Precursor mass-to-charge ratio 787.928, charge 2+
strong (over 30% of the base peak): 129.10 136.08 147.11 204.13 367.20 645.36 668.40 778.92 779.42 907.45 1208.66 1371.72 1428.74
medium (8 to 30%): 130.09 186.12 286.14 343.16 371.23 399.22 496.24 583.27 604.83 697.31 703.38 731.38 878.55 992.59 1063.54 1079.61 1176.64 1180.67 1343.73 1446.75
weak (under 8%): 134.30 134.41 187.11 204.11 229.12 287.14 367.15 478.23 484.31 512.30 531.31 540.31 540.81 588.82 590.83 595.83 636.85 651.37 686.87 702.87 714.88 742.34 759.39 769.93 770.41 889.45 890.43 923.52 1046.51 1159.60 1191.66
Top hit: LGDLLRPLNSEYGK
ID confidence: 50%
Competing matches: LGDILRPLNSEYGK, 50%
These differ only by I and L, which have the same mass.
Peak assignments under the best match: 1208.66 -> b11 | 204.13 -> y2 | 367.20 -> y3 | 645.36 -> y11++ | 1371.72 -> b12 | 668.40 -> b6 | 129.10 -> y1-H2O | 779.42 -> parent-NH3++ | 907.45 -> y8 | 147.11 -> y1 | 1428.74 -> b13 | 136.08 -> imm Y | 778.92 -> parent-H2O++ | 186.12 -> y2-H2O | 286.14 -> b3 | 992.59 -> b9 | 130.09 -> y1-NH3 | 583.27 -> y5 | 1063.54 -> y9 | 878.55 -> b8 | 731.38 -> y13++ | 1343.73 -> a12 | 399.22 -> b4 | 1079.61 -> b10 | 697.31 -> y6 | 604.83 -> b11++ | 496.24 -> y4 | 371.23 -> a4 | 703.38 -> y12++ iso1 | 702.87 -> y12++ | 531.31 -> b10-H2O++ | 484.31 -> a5 | 595.83 -> b11-H2O++ | 714.88 -> b13++ | 512.30 -> b5 | 1046.51 -> y9-NH3 | 588.82 -> y10++ | 1159.60 -> y10-NH3 | 478.23 -> y4-H2O | 540.31 -> b10++ | 187.11 -> y2-NH3 | 636.85 -> y11-NH3++ | 229.12 -> internal DL

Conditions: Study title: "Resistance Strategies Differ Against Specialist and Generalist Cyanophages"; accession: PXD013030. Conditions of this sample: organism: Synechococcus; treatment: cyanophage infection. Protease for the digest: trypsin. Mass spectrometer Q Exactive, fragmentation HCD.